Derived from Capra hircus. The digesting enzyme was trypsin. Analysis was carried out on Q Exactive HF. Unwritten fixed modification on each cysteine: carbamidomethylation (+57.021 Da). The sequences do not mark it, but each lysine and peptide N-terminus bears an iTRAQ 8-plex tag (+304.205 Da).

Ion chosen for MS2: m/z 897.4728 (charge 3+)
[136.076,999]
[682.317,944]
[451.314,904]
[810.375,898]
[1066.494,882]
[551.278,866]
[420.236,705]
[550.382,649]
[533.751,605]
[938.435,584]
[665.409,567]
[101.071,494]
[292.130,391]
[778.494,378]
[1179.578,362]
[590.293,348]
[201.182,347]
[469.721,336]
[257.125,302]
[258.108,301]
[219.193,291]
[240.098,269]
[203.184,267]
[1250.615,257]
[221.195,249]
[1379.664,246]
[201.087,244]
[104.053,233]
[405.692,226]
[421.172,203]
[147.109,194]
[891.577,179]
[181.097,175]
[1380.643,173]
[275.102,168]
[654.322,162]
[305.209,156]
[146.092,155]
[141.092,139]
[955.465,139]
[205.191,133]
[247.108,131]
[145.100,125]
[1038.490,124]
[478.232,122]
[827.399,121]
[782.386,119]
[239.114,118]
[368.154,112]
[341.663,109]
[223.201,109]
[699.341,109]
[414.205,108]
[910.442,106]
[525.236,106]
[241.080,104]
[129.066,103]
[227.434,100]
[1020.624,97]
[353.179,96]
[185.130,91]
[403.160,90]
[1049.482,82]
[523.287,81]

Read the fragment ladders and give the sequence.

The 3+ precursor ion, m/z 897.4728, has neutral mass 2689.397 Da.

y series, reading in from the C-terminus, initial value water plus a proton (19.018):
y1 451.314: +432.296 = K(+304.21)
y2 550.382: +99.068 = V
y3 665.409: +115.027 = D
y4 778.494: +113.085 = L/I
y5 891.577: +113.083 = L/I
y6 1020.624: +129.047 = E
How far from the last y ion to MH+? 1669.78 = a gap that this step does not resolve

b ladder (N-terminus first), start = proton (1.007):
b1 420.236: +419.229 = D with the terminal +304.21
b2 551.278: +131.042 = M
b3 682.317: +131.039 = M
b4 810.375: +128.058 = Q
b5 938.435: +128.060 = Q
b6 1066.494: +128.059 = Q
b7 1179.578: +113.084 = L/I
b8 1250.615: +71.037 = A
b9 1379.664: +129.049 = E

b 1379.664 plus y 1020.624 differs from the neutral mass plus two protons by 291.12 = a gap that may be Q + Y (this step gives no order)

These steps get as far as DMMQQQLAE(291.12 Da)ELLDVK, leaving the gaps open. L is written for L/I.

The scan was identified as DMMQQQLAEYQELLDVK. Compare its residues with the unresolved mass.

YQ accounts for the 291.12 gap (calc. 291.122).
Total: 2689.392 Da calculated, 2689.397 Da from the precursor.

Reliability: 99%
Ions assigned: y1 = 451.31; y2 = 550.38; y3 = 665.41; y4 = 778.49; y5 = 891.58; y6 = 1020.62; b1 = 420.24; b2 = 551.28; b3 = 682.32; b4 = 810.38; b5 = 938.44; b6 = 1066.49; b7 = 1179.58; b8 = 1250.62; b9 = 1379.66; a2 = 523.29; a3 = 654.32; a4 = 782.39; a5 = 910.44; int. LA = 185.13; int. AE = 201.09; int. QE-H2O = 240.10; int. QQ = 257.13; int. QE = 258.11; int. YQ = 292.13; int. EYQ-H2O = 403.16; int. EYQ = 421.17; imm Q = 101.07; imm M = 104.05; imm Y = 136.08; intact tag = 305.21